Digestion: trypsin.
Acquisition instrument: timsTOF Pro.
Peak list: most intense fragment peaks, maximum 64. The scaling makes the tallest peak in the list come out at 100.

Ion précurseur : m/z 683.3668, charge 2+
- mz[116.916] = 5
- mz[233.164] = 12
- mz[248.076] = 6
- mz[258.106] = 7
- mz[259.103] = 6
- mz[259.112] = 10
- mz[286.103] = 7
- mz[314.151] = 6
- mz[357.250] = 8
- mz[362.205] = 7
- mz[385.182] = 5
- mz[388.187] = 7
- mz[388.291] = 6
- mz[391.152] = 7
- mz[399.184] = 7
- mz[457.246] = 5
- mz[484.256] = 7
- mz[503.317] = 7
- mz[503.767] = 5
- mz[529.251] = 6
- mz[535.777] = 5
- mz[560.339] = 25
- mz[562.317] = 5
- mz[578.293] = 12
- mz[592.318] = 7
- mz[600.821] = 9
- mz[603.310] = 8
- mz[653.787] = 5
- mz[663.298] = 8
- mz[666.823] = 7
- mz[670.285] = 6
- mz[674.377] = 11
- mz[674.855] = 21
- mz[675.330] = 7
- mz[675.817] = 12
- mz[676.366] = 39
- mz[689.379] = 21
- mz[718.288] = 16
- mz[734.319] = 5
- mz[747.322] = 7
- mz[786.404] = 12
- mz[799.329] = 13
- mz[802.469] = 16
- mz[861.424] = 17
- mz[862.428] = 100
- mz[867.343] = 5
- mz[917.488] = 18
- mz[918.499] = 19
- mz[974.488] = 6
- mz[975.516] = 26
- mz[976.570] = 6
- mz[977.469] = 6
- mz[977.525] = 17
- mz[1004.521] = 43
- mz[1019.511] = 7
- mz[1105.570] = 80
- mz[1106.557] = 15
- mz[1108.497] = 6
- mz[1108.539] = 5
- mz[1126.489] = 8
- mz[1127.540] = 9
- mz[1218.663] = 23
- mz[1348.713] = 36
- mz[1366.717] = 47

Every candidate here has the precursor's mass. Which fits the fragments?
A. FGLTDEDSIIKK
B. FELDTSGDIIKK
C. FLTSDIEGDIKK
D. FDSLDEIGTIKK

Option C, FLTSDIEGDIKK.

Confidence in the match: 99%
Fragment matches: 233.164: a2, 362.205: b3, 388.291: y3, 503.317: y4, 560.339: y5, 600.821: y11-H2O²⁺, 674.855: prec-NH3²⁺, 689.379: y6, 802.469: y7, 917.488: y8, 918.499: y8 isotope, 1004.521: y9, 1105.570: y10, 1218.663: y11